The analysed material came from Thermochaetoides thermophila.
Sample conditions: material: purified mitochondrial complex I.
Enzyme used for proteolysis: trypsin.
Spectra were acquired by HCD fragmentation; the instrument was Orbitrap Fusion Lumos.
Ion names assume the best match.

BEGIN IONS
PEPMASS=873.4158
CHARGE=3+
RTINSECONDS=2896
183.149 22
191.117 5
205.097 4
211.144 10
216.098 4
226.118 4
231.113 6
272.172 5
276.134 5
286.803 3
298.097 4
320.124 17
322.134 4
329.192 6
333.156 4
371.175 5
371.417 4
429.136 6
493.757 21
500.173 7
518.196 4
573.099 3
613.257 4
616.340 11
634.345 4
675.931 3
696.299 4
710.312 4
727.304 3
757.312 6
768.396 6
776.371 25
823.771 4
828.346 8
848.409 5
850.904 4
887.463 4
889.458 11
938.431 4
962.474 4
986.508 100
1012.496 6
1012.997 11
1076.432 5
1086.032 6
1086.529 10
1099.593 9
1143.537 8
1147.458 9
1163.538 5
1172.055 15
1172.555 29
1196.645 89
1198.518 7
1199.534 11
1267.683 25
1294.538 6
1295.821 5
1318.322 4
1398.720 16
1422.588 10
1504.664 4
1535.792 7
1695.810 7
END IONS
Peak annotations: y2 = 272.17 | y3 = 329.19 | y6 = 616.34 | y7 = 776.37 | y8 = 889.46 | y9 = 986.51 | y9(2+) = 493.76 | y10 = 1099.59 | y11 = 1196.65 | y12 = 1267.68 | y12(2+) = 634.35 | y13 = 1398.72 | y14 = 1535.79 | y14(2+) = 768.40 | y15 = 1695.81 | y15(2+) = 848.41 | y18(2+) = 1012.50 | y19(2+) = 1086.03 | y20(2+) = 1143.54 | y21(2+) = 1172.06 | b3 = 276.13 | b4 = 333.16 | b7 = 696.30 | b13 = 1422.59 | y21-NH3(2+) = 1163.54 | int PL-CO = 183.15 | int FG = 205.10 | int PL = 211.14 | int TN = 216.10 | int C[Carbamidomethyl]H = 298.10 | int FGD = 320.12 | int PLC[Carbamidomethyl] = 371.18 | int C[Carbamidomethyl]HM = 429.14 | int C[Carbamidomethyl]HMA = 500.17 | y18(2+) isotope = 1013.00 | y19(2+) isotope = 1086.53 | y21(2+) isotope = 1172.56
ID: GAFGDFTNIC[Carbamidomethyl]HMAPLPLC[Carbamidomethyl]SSIGPR
Est. probability: 99%
Modifications: carbamidomethylation on C10 and carbamidomethylation on C18; Measured neutral mass: 2617.226 Da; Order not shown by the fragments: G1-F3, N8-I9, S19-I21, P23-R24